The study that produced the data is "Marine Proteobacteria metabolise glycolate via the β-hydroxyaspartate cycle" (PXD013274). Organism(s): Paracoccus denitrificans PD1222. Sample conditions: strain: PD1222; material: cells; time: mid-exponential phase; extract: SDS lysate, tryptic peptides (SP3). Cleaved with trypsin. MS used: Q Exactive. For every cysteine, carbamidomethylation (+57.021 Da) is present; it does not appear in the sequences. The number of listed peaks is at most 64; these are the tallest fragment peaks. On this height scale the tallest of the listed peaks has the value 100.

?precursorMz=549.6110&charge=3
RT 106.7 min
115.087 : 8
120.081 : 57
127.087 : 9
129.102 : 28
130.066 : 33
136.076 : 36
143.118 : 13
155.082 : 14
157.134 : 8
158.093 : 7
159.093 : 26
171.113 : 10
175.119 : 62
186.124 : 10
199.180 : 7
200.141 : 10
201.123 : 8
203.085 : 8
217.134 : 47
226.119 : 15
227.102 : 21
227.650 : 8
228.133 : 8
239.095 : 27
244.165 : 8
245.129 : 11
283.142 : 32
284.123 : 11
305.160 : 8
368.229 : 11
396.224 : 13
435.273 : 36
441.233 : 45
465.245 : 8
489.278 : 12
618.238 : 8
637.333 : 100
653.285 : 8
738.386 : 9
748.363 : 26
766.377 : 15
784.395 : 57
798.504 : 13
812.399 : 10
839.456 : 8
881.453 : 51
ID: GPQLPEGSPFSDLFR 99%
Calculated monoisotopic mass: 1645.8100 Da | Mass error: +0.7 ppm | Intensity explained: 66% | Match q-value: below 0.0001 | From protein: Probable periplasmic serine endoprotease DegP-like (Pden_1382, A1B1T9) | Protein's organism: Paracoccus denitrificans | Order not shown by the fragments: G1-P2, P5-S8, S11-D12, L13-F14
Fragment ions: 175.119: y1, 435.273: y3, 637.333: y5, 784.395: y6, 881.453: y7, 441.233: y7++, 155.082: b2, 283.142: b3, 396.224: b4, 766.377: b8, 158.093: y1-NH3, 305.160: y2-NH3, 748.363: b8-H2O, 127.087: a2, 368.229: a4, 217.134: int PF-CO, 226.119: int PQ, 227.102: int PE, 245.129: int PF, 284.123: int PEG, 120.081: Imm-F